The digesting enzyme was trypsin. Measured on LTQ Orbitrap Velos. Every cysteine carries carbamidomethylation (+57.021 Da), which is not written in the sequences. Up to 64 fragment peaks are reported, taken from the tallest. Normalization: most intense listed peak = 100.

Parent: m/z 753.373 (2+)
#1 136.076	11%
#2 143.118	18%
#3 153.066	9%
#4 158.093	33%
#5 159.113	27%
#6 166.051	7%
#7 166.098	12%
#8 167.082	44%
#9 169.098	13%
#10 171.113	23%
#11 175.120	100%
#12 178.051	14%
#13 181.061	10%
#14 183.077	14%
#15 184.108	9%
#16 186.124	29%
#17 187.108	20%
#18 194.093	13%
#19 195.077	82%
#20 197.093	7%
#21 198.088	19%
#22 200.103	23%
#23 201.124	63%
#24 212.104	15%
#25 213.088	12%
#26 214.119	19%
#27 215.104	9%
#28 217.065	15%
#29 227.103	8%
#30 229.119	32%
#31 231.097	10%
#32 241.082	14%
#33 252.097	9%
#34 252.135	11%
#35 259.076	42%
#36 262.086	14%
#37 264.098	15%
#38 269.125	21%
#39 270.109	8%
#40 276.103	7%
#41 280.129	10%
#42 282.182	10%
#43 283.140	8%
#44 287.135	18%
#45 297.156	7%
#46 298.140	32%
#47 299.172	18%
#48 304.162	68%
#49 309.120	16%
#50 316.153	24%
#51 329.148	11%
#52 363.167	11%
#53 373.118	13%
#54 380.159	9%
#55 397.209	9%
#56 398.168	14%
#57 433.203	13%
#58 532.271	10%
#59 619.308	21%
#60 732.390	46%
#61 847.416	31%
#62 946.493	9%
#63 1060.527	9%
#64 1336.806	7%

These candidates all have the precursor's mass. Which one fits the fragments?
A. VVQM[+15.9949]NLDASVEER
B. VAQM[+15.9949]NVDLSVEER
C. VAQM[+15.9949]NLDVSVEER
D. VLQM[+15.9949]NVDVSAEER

The answer is B. For the b and y ions, the match counts are 5 for A, 11 for B, 9 for C and 3 for D.

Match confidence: 99%
Peak annotations: a2 at 143.12, y1-17 at 158.09, b2 at 171.11, y1 at 175.12, y2-17 at 287.14, DLS-18 internal at 298.14, b3 at 299.17, y2 at 304.16, DLS internal at 316.15, NVD internal at 329.15, y3 at 433.20, y4 at 532.27, y5 at 619.31, y6 at 732.39, y7 at 847.42, y8 at 946.49, y9 at 1060.53